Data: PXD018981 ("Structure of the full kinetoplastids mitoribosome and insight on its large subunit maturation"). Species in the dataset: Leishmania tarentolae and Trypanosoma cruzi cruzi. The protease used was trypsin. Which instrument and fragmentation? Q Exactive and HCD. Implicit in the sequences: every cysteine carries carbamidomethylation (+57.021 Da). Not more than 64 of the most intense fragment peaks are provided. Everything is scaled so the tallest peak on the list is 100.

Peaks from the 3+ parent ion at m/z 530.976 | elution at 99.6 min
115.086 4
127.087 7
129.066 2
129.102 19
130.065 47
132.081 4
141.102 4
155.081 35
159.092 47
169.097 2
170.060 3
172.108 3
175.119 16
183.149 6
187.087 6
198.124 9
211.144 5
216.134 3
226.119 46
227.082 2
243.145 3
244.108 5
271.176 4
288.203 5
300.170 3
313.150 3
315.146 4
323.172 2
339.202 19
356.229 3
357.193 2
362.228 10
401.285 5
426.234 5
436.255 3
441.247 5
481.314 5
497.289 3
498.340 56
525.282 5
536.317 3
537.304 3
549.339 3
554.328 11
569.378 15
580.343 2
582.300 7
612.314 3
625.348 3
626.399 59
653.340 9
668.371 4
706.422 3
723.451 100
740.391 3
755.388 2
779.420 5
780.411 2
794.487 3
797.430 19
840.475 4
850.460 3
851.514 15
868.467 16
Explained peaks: 723.451 y(7), 626.399 y(6), 498.340 y(4), 159.092 W immonium, 226.119 internal PQ, 155.081 internal PG, 339.202 internal PQL, 797.430 b(7), 175.119 y(1), 868.467 b(8), 851.514 y(9), 569.378 y(5), 554.328 b(5), 362.228 y(7)++, 198.124 b(2)-H2O, 653.340 internal PQLWGA, 582.300 internal PQLWG, 127.087 internal PG-CO, 183.149 internal PI-CO, 525.282 internal PQLW, 481.314 y(4)-NH3, 288.203 y(2), 211.144 internal PI, 441.247 b(4), 401.285 y(3), 426.234 internal SPQL, 244.108 internal WG, 779.420 b(7)-H2O, 271.176 y(2)-NH3, 840.475 a(8), 141.102 internal AP-CO, 315.146 internal WGA, 794.487 y(8), 216.134 b(2), 536.317 b(5)-H2O, 300.170 internal LW, 436.255 internal PGAPI, 850.460 b(8)-H2O, 706.422 y(7)-NH3, 537.304 b(5)-NH3, 313.150 internal SPQ, 549.339 internal PGAPII, 357.193 internal LWG, 129.066 internal GA, 780.411 b(7)-NH3, 323.172 internal PGAP, 169.097 internal AP
ID: KSPQLWGAPGAPIIR
ID confidence: 0.99
Also possible: -
PTMs: none; Monoisotopic mass: 1589.9042 Da; Explained intensity: 84%; Backbone bonds with an ion: 12 of 14; Protein match: Uncharacterized protein (LtaPh_2809900, A0A640KKK0)